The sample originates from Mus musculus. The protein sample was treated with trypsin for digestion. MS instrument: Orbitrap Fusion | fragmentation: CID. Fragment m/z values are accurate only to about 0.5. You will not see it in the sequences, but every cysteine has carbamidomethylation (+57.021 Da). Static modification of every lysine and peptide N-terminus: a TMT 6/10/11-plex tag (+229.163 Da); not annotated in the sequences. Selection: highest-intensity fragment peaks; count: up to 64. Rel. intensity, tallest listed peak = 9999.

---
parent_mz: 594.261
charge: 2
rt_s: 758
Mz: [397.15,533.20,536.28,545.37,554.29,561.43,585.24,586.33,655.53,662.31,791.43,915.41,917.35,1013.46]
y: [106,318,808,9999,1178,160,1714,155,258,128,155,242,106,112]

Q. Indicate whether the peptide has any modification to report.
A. Yes, phosphorylation on S1.

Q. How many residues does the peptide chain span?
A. Residue count: 7.

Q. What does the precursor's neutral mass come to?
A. 1186.507 Da; that is (m/z − 1.00728) times 2.

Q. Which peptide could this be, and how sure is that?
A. S(ph)EETQER (confidence 99%)

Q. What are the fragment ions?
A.
* 533.20 = y(4)
* 397.15 = b(1)
* 655.53 = b(3)
* 1013.46 = b(6)
* 915.41 = b(6)-H3PO4
* 545.37 = precursor-H3PO4²⁺
* 585.24 = precursor-H2O²⁺

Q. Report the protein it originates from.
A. Eukaryotic translation initiation factor 4B (Eif4b, Q8BGD9), residues 409 to 415.

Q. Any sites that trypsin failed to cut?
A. Missed sites: 0.